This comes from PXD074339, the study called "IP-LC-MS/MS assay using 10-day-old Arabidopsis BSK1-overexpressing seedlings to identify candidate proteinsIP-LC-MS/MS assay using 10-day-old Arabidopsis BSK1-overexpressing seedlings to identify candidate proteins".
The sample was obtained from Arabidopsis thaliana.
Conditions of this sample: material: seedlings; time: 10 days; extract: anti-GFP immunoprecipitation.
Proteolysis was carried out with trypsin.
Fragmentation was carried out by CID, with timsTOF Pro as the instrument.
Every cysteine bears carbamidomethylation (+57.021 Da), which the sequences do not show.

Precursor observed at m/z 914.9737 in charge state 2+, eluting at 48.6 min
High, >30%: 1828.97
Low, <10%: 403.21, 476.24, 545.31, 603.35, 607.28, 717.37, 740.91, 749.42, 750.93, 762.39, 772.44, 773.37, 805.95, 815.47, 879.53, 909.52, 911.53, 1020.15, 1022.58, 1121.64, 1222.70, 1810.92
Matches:
1) AEMQFTVLHQVQELR (confidence 90%)
Chemical formula: C80H129N23O24S | Calculated mass: 1827.9302 Da | Intensity explained: 85% | Cleavages seen: 6 of 14 | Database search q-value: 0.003 | Neutral mass: 1827.933 Da | Order not fixed by the main ion series: A1-M3, Q4-F5, L8-H9, Q10-V11, Q12-R15
Labelled peaks: 545.31 = y4, 772.44 = y6, 1022.58 = y8, 1121.64 = y9, 1222.70 = y10, 749.42 = y12²⁺, 603.35 = y10-NH3²⁺, 740.91 = y12-NH3²⁺, 805.95 = y13-H2O²⁺, 1828.97 = precursor